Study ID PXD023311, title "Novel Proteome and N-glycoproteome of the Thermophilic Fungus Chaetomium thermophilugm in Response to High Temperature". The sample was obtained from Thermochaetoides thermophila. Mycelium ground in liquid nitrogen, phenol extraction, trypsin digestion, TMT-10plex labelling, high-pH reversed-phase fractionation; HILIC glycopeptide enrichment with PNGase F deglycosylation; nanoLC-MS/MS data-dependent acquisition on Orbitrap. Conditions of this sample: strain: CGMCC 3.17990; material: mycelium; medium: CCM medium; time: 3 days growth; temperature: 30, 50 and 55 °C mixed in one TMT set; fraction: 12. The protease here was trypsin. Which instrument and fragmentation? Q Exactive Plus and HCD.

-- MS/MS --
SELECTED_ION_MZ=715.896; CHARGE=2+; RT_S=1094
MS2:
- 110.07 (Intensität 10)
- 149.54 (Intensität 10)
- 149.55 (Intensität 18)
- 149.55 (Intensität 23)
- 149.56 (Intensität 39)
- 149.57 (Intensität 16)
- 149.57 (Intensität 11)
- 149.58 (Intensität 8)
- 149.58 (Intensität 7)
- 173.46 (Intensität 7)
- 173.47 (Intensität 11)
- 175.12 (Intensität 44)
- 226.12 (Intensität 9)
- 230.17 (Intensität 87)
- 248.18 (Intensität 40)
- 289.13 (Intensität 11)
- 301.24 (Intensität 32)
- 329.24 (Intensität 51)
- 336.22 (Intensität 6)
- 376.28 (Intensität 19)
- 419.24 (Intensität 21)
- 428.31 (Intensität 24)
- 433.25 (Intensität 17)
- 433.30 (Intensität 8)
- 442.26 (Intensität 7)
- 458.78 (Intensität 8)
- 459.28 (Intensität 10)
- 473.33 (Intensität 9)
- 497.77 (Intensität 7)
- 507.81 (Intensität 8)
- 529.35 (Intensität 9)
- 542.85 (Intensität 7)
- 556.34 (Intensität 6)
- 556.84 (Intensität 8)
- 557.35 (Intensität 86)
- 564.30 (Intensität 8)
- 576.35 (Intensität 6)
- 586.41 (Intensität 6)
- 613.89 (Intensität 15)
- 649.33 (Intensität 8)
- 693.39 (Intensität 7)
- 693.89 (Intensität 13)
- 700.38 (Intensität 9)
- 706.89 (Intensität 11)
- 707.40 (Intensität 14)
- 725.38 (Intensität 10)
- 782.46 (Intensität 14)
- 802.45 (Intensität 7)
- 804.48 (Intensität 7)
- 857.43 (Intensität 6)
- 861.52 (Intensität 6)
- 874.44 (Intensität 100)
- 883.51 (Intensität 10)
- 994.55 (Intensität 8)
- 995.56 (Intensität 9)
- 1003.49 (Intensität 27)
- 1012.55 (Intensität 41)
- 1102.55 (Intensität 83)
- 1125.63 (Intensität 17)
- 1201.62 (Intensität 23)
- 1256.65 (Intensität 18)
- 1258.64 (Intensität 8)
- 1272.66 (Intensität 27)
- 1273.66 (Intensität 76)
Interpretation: (tmt)-VVEPQTEIMR (confident, 99%)
Modified residues: a TMT 6/10/11-plex tag on the N-terminus; Elemental formula: C59[13C]4H108N15[15N]O19S; Calculated monoisotopic mass: 1429.7802 Da; Intensity explained: 55%; Backbone bonds with an ion: 8 of 9; Protein: Putative complex I protein (CTHT_0011940, G0S110); Residues: 197-206; Protein's organism: Chaetomium thermophilum; Order not shown by the fragments: P4-Q5
Ions assigned: 175.12 y1+; 419.24 y3+; 649.33 y5+; 874.44 y7+; 1003.49 y8+; 1102.55 y9+; 329.24 b1+; 428.31 b2+; 557.35 b3+; 782.46 b5+; 883.51 b6+; 1012.55 b7+; 1125.63 b8+; 289.13 y2-NH3+; 994.55 b7-H2O+; 301.24 a1+; 529.35 a3+; 706.89 precursor-H2O++; 226.12 int(PQ); 230.17 intact tag; 707.40 precursor-H2O++ iso1